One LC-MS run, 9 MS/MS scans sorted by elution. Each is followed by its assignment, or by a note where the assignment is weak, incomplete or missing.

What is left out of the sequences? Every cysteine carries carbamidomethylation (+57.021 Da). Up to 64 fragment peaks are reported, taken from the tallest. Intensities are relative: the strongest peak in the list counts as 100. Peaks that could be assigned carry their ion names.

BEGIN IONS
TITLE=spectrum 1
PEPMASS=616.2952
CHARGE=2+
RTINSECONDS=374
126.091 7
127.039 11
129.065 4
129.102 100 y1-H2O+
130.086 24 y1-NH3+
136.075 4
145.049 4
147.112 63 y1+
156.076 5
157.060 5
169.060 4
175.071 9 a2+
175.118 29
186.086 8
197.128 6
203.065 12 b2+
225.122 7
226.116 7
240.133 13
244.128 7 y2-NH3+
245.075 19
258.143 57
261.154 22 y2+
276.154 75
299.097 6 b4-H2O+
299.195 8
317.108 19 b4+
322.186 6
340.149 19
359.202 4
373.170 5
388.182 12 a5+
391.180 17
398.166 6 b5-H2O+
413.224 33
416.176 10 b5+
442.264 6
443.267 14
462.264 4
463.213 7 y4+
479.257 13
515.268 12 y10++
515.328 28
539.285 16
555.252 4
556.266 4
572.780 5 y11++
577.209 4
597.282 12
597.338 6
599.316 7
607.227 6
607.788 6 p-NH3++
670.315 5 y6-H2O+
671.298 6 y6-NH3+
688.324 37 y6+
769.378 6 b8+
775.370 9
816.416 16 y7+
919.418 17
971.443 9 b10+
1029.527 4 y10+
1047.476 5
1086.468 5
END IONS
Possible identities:
1. SDGGVKPQSN(+0.98)NK - 0.95
Modified residues: deamidation on N10; Precursor mass error: -6.7 ppm; Bond coverage: 8 of 11

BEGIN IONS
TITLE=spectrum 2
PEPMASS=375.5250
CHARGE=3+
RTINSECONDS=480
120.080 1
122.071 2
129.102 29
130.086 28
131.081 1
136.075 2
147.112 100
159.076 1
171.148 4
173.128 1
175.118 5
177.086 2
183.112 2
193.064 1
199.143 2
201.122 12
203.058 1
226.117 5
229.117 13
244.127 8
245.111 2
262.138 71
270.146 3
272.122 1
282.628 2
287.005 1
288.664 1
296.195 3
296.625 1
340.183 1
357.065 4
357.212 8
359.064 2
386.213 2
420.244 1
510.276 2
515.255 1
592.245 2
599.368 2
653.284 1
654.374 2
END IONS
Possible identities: no confident match

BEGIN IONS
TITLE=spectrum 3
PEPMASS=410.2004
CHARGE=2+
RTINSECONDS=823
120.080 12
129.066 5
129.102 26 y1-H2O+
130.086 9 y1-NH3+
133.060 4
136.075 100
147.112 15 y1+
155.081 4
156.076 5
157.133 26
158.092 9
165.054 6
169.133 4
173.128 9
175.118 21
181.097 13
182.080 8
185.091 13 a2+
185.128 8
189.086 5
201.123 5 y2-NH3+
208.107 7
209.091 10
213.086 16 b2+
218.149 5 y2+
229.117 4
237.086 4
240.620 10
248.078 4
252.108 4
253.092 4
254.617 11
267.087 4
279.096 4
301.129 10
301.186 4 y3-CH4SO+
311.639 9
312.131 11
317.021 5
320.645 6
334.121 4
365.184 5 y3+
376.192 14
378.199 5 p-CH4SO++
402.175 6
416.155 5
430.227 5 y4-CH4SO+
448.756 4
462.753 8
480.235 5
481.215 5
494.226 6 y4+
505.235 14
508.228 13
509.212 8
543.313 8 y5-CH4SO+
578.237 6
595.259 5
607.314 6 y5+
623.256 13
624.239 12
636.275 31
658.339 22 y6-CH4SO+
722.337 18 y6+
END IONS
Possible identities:
1. PDIEM(+15.99)AK - 0.90
Modified residues: oxidation on M5; Precursor mass error: +2.2 ppm; Bond coverage: 6 of 6

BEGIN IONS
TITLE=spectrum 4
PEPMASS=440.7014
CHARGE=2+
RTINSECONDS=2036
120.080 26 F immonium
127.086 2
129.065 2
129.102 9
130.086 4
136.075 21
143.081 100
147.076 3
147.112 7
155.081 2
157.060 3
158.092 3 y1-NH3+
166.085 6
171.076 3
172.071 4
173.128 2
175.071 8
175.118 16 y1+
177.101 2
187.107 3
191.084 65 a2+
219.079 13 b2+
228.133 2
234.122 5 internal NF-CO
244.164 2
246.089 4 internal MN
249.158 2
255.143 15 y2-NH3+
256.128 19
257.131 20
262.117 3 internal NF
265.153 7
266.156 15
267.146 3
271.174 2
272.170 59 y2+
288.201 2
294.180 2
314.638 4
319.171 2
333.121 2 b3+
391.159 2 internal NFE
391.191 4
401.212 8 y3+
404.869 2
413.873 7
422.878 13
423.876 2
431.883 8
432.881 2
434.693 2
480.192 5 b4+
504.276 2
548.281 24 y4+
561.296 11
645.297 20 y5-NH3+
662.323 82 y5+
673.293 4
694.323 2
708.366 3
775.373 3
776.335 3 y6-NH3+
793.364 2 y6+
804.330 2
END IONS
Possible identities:
1. SMNFEPR - 0.99
Modified residues: none; Precursor mass error: -3.0 ppm; Bond coverage: 6 of 6

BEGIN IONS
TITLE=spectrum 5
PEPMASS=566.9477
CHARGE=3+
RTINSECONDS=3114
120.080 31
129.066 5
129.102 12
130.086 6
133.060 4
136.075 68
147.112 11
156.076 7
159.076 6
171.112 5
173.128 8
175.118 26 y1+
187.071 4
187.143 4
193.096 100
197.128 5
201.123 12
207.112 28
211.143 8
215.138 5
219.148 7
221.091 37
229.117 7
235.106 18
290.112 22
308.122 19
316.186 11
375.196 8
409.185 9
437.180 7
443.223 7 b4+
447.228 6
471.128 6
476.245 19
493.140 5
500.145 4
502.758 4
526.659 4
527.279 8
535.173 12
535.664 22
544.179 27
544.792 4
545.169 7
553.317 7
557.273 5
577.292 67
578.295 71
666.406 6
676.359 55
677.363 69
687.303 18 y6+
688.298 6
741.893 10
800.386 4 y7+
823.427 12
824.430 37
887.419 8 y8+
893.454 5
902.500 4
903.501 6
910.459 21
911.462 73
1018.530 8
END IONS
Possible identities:
1. QISNLQQSISD(-18.01)AEQR - 0.25
2. QISNLQQSIS(-18.01)DAEQR - 0.05
3. QISNLQQSISDAE(-18.01)QR - 0.05
These differ only in where the modification sits.

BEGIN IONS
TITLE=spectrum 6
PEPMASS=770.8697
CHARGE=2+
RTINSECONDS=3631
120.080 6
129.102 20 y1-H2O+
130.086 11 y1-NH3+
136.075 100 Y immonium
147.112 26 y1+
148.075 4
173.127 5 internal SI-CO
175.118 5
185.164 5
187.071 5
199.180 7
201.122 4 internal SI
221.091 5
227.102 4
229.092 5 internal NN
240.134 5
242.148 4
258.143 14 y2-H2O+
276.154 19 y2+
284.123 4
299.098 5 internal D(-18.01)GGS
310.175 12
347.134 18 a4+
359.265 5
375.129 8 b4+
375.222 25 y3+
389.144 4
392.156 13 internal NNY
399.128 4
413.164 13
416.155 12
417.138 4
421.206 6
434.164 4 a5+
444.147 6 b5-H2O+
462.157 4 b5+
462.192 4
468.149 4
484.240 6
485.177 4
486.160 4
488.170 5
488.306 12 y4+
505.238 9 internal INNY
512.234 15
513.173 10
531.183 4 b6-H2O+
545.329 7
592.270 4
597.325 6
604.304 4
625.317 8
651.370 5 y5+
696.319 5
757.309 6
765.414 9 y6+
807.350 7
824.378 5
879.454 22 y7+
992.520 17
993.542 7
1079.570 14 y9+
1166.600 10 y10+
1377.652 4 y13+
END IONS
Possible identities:
1. YD(-18.01)GGSSINNYIVEK - 0.85
Modified residues: dehydration on D2; Precursor mass error: +2.8 ppm; Bond coverage: 10 of 13

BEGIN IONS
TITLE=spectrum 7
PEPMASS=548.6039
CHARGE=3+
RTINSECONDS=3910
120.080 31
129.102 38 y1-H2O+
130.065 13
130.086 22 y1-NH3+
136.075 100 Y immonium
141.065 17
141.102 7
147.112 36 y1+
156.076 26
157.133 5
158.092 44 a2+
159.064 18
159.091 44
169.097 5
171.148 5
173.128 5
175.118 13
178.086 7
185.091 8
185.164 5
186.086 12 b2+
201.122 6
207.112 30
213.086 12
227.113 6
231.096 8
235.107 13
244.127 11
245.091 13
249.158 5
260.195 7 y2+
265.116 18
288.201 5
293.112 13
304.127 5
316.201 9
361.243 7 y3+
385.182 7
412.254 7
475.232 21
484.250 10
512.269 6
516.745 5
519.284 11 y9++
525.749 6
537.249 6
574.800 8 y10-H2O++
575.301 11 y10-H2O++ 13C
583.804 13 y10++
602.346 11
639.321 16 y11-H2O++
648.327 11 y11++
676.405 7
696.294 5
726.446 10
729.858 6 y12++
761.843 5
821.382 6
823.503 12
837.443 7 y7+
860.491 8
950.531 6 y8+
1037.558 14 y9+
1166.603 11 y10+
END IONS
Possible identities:
1. NAYEESLD(-18.01)HLETLK - 0.65
2. NAYEESLDHLE(-18.01)TLK - 0.20
These differ only in where the modification sits.

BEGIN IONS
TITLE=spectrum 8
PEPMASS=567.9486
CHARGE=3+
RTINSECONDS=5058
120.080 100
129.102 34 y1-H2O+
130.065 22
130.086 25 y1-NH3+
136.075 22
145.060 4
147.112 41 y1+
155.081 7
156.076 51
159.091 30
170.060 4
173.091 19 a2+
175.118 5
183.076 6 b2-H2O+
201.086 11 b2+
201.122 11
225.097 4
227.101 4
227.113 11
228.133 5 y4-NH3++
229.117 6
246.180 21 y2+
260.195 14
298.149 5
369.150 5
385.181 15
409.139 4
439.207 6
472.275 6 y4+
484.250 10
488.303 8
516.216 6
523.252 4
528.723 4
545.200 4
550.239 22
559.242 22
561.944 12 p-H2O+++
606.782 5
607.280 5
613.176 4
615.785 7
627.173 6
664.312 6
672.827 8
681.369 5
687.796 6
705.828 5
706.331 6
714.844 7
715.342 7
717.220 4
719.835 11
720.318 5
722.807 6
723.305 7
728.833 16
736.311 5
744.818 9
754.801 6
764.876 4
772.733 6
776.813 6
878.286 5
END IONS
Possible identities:
1. EAIGQGTPIPDLPEVK, carrying a potassium ion in place of a proton (+37.956 Da) at an undetermined site - 0.40

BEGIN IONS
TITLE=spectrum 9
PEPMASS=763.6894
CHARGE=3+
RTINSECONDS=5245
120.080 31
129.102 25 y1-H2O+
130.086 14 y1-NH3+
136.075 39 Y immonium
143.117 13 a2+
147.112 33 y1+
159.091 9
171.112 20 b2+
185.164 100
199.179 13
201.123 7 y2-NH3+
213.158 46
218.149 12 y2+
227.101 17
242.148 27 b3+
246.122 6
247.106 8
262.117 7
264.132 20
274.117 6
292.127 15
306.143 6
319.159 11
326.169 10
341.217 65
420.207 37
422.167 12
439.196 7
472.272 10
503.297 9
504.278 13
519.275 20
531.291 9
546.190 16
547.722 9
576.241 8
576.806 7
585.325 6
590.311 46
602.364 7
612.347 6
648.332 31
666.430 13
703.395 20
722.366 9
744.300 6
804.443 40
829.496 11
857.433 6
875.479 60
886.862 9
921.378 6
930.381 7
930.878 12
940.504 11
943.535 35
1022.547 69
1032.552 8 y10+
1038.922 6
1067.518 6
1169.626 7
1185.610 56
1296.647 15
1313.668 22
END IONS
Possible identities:
1. VAAENAIGQSDYTEIGDSVLAK with a potassium ion in place of a proton (+37.956 Da); the site is not settled - 0.40

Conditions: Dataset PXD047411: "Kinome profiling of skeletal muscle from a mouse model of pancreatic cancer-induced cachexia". The sample was prepared from Mus musculus. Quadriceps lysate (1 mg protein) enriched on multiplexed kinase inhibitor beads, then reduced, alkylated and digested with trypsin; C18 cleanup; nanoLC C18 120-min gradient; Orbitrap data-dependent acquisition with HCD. Sample conditions: strain: C57BL/6J; material: quadriceps muscle; extract: multiplexed kinase inhibitor bead enrichment. Cleavage enzyme: trypsin. Spectra were recorded on Q Exactive HF using HCD fragmentation.